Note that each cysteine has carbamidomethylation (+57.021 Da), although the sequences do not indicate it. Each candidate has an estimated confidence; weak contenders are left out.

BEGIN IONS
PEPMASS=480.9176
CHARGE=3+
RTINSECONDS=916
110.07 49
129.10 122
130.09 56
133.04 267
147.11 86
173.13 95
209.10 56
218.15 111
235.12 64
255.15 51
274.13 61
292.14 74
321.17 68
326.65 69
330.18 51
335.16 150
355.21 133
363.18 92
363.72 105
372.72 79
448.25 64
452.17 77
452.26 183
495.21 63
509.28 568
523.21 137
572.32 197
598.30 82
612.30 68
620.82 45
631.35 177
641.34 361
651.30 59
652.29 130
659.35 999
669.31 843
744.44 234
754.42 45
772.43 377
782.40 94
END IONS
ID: SLRASGSLCGPHAK
Confidence: 99%
Lower-ranked matches: -
PTMs: only the fixed ones
Calculated monoisotopic mass: 1439.7303 Da
Precursor error: +0.4 ppm
Measured neutral mass: 1439.731 Da
Order taken from the database: S1-L2, R3-G6
Matched peaks:
659.35  b7
669.31  y6
509.28  y5
772.43  b8
641.34  b7-H2O
133.04  immonium C(cam)
744.44  a8
572.32  b6
452.26  y4
631.35  a7
335.16  y6^2
355.21  y3
652.29  y6-NH3
129.10  y1-H2O
218.15  y2
173.13  a2
782.40  y7
363.18  int. GPHA
147.11  y1
452.17  int. CGPH
292.14  int. GPH
326.65  y6-NH3^2
612.30  b12^2
321.17  b7-H2O^2
235.12  int. PH
130.09  y1-NH3
209.10  int. HA
330.18  b7^2
255.15  y5^2
110.07  immonium H
754.42  b8-H2O
620.82  y12^2

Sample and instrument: Recorded for this sample: run type: standard. MS/MS fragmentation: HCD. Source: synthetic peptides.